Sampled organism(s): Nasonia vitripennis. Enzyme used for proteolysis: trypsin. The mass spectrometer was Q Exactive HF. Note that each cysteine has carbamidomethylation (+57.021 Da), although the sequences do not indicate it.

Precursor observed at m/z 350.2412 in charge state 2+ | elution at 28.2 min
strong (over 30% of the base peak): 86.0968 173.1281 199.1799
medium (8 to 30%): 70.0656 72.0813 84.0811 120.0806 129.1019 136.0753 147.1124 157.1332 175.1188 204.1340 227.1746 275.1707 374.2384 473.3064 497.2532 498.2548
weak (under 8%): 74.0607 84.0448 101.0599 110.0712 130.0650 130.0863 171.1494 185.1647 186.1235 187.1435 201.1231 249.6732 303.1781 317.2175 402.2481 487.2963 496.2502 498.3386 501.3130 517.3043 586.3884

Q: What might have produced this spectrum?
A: IIVVAGK
Assignment confidence: 99%

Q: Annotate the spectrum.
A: V immonium at 72.0813, K-NH3 immonium at 84.0811, L/I immonium at 86.0968, y1-H2O at 129.1019, y1-NH3 at 130.0863, y1 at 147.1124, y2-H2O at 186.1235, a2 at 199.1799, y2 at 204.1340, b2 at 227.1746, y3 at 275.1707, y4 at 374.2384, y5 at 473.3064, y6 at 586.3884